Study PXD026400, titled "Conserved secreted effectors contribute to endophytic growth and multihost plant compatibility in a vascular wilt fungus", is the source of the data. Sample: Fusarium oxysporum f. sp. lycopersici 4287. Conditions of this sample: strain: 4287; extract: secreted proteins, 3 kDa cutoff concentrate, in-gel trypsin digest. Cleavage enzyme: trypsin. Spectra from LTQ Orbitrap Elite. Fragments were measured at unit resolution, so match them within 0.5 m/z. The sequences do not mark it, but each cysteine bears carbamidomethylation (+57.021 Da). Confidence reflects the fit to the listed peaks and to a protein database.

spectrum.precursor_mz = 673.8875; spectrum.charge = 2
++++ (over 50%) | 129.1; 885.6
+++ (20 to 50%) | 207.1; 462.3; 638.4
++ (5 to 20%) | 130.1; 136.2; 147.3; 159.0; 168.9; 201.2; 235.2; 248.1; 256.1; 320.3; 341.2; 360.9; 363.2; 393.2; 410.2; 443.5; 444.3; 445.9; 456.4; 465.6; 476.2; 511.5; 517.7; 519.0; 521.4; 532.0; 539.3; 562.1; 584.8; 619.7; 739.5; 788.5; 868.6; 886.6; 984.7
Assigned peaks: y1-18 at 129.1 | y8 at 885.6 | b4 at 462.3 | a2 at 207.1 | y8 iso1 at 886.6 | y4 at 476.2 | y9 at 984.7 | y8(2+) at 443.5 | y1 at 147.3 | b3 at 363.2 | b2 at 235.2 | y2 at 248.1 | y8-17 at 868.6 | y7 at 788.5
Top candidate: SFKVPALQEVTK
Probability: 99%
Runners-up: none
Modifications: none | Elemental formula: C62H103N15O18 | Precursor mass error: -0.1 ppm | Share of listed intensity explained: 59% | Backbone bonds with an ion: 7 of 11 | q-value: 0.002 | Source protein: Protein ecm33 (FOXG_19035, A0A0J9WKQ5) | Organism: Fusarium oxysporum | Precursor neutral mass: 1345.760 Da | Order taken from the database: S1-F2, A6-Q8, E9-V10